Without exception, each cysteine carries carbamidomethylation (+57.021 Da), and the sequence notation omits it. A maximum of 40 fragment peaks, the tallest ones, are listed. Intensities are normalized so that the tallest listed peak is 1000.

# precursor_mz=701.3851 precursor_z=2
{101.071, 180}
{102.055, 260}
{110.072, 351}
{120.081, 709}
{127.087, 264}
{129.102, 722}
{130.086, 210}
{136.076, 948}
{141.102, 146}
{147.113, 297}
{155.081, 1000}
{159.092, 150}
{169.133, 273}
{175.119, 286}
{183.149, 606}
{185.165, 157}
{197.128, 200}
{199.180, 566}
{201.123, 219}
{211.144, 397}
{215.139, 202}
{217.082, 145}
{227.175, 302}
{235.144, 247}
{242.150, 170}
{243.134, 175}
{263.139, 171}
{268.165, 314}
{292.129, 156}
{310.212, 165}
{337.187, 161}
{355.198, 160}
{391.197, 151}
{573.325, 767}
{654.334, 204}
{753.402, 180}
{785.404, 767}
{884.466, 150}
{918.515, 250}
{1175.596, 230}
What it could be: {"ILSGFVPDPESLK": "very likely"}
Modified residues: none; Chemical formula: C65H104N14O20; Precursor error: +0.4 ppm; Intensity explained: 41%; Bond coverage: 5 of 12; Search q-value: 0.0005; Residues the ladder does not order: S3-F5, P7-D8, P9-L12
Fragment matches: 147.113 is y1+ | 573.325 is y5+ | 785.404 is y7+ | 884.466 is y8+ | 1175.596 is y11+ | 227.175 is b2+ | 129.102 is y1-H2O+ | 130.086 is y1-NH3+ | 199.180 is a2+ | 292.129 is SGF internal | 391.197 is SGFV internal | 102.055 is Imm-E | 120.081 is Imm-F

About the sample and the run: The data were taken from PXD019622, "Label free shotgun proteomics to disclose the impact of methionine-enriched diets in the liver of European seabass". The sample is from Dicentrarchus labrax. The sample: material: liver; time: 85 days of feeding. Cleavage enzyme: trypsin. Instrument for these spectra: Q Exactive.